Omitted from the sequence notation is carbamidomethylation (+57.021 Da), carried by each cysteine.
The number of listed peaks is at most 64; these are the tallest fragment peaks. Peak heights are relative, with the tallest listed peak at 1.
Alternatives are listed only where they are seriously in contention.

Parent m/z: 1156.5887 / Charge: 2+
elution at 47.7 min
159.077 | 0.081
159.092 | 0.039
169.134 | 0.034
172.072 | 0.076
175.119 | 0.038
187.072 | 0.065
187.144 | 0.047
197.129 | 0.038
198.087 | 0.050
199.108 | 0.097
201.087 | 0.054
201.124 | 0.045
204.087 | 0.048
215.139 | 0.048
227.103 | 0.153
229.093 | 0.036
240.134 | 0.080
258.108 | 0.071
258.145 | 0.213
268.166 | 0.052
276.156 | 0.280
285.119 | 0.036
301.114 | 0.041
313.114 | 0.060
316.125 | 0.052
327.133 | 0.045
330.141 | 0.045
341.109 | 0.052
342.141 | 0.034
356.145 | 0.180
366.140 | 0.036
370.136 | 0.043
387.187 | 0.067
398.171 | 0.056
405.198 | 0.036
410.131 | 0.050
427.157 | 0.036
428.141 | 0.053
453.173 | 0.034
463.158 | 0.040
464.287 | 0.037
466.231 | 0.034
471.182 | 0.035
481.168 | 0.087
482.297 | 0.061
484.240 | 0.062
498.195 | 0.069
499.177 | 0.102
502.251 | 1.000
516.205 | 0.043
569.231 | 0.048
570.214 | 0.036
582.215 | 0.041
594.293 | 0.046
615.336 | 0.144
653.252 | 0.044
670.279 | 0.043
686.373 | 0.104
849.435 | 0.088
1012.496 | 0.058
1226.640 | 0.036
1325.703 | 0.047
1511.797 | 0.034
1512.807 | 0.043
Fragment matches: 276.156 = y2, 405.198 = y3, 502.251 = y4, 615.336 = y5, 686.373 = y6, 849.435 = y7, 1012.496 = y8, 1226.640 = y10, 1325.703 = y11, 1511.797 = y13, 159.077 = b2, 330.141 = b4, 516.205 = b6, 258.145 = y2-H2O, 387.187 = y3-H2O, 484.240 = y4-H2O, 198.087 = b3-H2O, 313.114 = b4-NH3, 370.136 = b5-NH3, 498.195 = b6-H2O, 499.177 = b6-NH3, 569.231 = b7-H2O, 570.214 = b7-NH3, 670.279 = b8-H2O, 172.072 = internal GN, 187.072 = internal GE, 187.144 = internal TL-CO, 197.129 = internal TL-H2O, 199.108 = internal PE-CO, 201.087 = internal EA, 201.124 = internal LS, 215.139 = internal TL, 227.103 = internal PE, 229.093 = internal GNG, 258.108 = internal GEA, 301.114 = internal NGE, 316.125 = internal SGNG, 327.133 = internal YY, 356.145 = internal PEE, 398.171 = internal YYA, 1512.807 = y13 isotope
Suggested sequence: ASGNGEATLSVVTLYYALPEEK, confident
PTMs: none
Calculated mass: 2311.1584 Da
Mass error: +1.9 ppm
Explained intensity: 79%
Cleavages seen: 13 of 21

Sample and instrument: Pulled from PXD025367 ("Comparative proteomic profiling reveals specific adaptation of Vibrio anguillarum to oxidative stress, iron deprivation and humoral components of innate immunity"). The study examines how the fish pathogen Vibrio anguillarum adapts its proteome to conditions mimicking vibriosis: growth phase, oxidative stress, iron limitation and exposure to salmon serum (complement). Cell pellets and secretomes were profiled by label-free proteomics. Proteins were proteolysed with trypsin. Precursors were fragmented using HCD; instrument: Q Exactive.